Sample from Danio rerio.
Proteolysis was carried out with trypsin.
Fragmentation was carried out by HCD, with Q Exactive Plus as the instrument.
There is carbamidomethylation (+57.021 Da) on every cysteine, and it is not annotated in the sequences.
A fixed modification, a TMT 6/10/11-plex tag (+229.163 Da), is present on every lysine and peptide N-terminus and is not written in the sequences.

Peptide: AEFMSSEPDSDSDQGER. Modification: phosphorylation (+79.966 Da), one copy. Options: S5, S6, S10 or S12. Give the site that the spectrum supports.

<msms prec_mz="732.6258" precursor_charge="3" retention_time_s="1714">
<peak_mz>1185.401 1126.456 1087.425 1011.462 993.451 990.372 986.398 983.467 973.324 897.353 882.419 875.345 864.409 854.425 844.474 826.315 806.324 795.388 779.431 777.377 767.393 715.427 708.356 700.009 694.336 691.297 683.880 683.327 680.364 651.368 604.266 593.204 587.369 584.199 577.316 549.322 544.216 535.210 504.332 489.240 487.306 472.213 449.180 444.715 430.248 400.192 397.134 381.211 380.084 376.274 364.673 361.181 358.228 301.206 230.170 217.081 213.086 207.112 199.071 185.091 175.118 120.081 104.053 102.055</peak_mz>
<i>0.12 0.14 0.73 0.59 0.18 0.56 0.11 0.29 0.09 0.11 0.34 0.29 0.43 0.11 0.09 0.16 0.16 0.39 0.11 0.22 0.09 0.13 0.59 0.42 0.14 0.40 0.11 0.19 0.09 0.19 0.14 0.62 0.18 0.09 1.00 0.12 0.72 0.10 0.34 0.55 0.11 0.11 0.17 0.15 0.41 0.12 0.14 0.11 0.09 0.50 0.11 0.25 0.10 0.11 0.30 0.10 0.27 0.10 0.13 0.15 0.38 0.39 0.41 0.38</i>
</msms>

With the modification at S10, the peptide reads AEFMSSEPDS(+79.97)DSDQGER. S10 accounts for y(6)+ at 691.297 and y(7)+ at 806.324, which S12 cannot do. Judged by y(10)++ at 593.204, b(6)+ at 882.419 and b(7)+ at 1011.462, the fit is to S10 and not to S6. With the modification on S10 there is a fit to y(10)++ at 593.204, b(5)+ at 795.388 and b(7)+ at 1011.462; with it on S5 there is not.

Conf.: very high
Interpreted peaks:
- 577.316: b(3)+
- 1087.425: y(10)-H3PO4+
- 544.216: y(10)-H3PO4++
- 593.204: y(10)++
- 708.356: b(4)+
- 1011.462: b(7)+
- 990.372: y(9)-H3PO4+
- 489.240: y(4)+
- 864.409: b(6)-H2O+
- 430.248: b(2)+
- 104.053: imm. M
- 691.297: y(6)+
- 795.388: b(5)+
- 120.081: imm. F
- 175.118: y(1)+
- 102.055: imm. E
- 882.419: b(6)+
- 230.170: whole tag
- 983.467: a(7)+
- 875.345: y(8)-H3PO4+
- 213.086: internal PD
- 361.181: y(3)+
- 777.377: b(5)-H2O+
- 993.451: b(7)-H2O+
- 806.324: y(7)+
- 185.091: internal PD-CO
- 604.266: y(5)+
- 199.071: internal SE-H2O
- 1185.401: y(10)+
- 549.322: a(3)+
- 472.213: y(4)-NH3+
- 854.425: a(6)+
- 301.206: b(1)+
- 217.081: internal SE
- 680.364: a(4)+
- 767.393: a(5)+
- 973.324: y(8)+
- 584.199: y(10)-H2O++
- 380.084: internal PDS(+79.97)